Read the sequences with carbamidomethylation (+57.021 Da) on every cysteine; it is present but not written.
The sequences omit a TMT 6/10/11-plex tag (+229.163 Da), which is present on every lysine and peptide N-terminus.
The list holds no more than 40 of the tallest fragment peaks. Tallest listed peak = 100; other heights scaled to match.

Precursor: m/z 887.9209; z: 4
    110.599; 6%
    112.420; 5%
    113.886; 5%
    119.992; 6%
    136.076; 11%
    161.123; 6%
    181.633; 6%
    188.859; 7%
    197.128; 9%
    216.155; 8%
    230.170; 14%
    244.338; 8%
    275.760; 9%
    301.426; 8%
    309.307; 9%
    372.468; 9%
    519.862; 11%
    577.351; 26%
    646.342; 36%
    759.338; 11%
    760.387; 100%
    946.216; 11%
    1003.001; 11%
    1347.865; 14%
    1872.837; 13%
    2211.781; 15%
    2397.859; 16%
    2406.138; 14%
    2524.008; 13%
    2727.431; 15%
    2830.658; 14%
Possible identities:
1) GMLDNPNEPVSDLSYFDCIESVMENSK [60%]
Marked peaks: 136.076 is imm Y; 230.170 is intact tag; 577.351 is y3; 646.342 is b4; 760.387 is b5

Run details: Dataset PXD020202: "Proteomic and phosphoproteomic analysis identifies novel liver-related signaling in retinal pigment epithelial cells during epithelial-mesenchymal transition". Species: Homo sapiens. Digestion of the proteins employed trypsin. Note that the instrument was Q Exactive. Multiply charged fragments may be listed at their singly charged m/z, since the data were charge-deconvoluted.